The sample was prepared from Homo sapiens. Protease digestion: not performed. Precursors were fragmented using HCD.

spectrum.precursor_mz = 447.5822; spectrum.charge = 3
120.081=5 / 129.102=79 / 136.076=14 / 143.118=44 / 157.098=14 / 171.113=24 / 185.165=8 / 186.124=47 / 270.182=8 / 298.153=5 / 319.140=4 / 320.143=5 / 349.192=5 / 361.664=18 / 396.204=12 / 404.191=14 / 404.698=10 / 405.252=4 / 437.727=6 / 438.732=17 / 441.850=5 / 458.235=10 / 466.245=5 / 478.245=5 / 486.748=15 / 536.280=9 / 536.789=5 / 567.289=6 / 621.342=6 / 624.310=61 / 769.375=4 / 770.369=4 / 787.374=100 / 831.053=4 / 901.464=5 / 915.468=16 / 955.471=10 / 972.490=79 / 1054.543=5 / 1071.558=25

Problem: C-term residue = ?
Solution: A, that is, alanine.

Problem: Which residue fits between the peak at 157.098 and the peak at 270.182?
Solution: The gap amounts to 113.084; the matching residue is leucine or isoleucine (L/I) at residue mass 113.084.

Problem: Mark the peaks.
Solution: 466.25 y4 | 567.29 y5 | 624.31 y6 | 787.37 y7 | 915.47 y8 | 458.24 y8++ | 972.49 y9 | 486.75 y9++ | 1071.56 y10 | 536.28 y10++ | 621.34 y12++ | 157.10 b2 | 270.18 b3 | 955.47 y9-NH3 | 1054.54 y10-NH3 | 129.10 a2 | 143.12 internal GI-CO | 171.11 internal GI | 186.12 internal GK | 478.25 internal YGTR | 136.08 immonium Y

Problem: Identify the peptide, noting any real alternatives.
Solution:
  VGIVGKYGTRYGA (confidence 0.99)

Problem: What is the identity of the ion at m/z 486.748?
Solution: The peak at m/z 486.748 is assigned to y9++, which represents the last 9 residues (GKYGTRYGA), charge 2+.

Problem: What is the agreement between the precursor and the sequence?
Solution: That is an error of 0.0 ppm, since the calculated m/z is 447.5822.

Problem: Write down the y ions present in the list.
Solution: y4, y5, y6, y7, y8, y9, y10 and y12.

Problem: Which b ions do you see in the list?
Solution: b2 and b3.